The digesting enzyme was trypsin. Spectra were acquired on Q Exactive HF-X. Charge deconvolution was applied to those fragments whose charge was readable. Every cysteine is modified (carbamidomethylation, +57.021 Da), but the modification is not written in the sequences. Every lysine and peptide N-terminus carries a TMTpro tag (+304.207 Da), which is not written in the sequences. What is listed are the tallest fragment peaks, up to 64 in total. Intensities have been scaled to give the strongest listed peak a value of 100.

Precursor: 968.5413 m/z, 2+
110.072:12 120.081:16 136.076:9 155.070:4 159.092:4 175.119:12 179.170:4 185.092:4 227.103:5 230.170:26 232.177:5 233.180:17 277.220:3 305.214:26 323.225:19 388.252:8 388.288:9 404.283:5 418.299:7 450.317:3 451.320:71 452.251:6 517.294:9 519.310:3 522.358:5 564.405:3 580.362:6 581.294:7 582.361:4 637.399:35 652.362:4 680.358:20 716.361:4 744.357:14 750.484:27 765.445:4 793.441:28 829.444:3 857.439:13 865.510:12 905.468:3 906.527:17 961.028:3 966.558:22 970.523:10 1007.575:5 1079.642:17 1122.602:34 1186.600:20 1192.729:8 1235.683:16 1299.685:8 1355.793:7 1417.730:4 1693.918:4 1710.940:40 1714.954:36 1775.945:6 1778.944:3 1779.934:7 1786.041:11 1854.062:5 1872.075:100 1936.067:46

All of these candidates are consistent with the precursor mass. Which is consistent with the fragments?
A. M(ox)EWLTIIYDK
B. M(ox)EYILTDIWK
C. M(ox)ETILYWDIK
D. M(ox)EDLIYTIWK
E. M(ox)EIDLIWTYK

M(ox)EYILTDIWK (B). Looking at matched b and y ions, we get 4 for A, 15 for B, 6 for C, 8 for D and 4 for E.

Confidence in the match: almost certain, 99%
Peaks accounted for: 136.076 imm(Y); 159.092 imm(W); 305.214 cleaved tag; 451.320 y1+; 452.251 b1+; 517.294 b2-CH4SO+; 581.294 b2+; 637.399 y2+; 680.358 b3-CH4SO+; 716.361 a3+; 744.357 b3+; 750.484 y3+; 793.441 b4-CH4SO+; 829.444 a4+; 857.439 b4+; 865.510 y4+; 906.527 b5-CH4SO+; 966.558 y5+; 970.523 b5+; 1007.575 b6-CH4SO+; 1079.642 y6+; 1122.602 b7-CH4SO+; 1186.600 b7+; 1192.729 y7+; 1235.683 b8-CH4SO+; 1299.685 b8+; 1355.793 y8+; 1936.067 parent+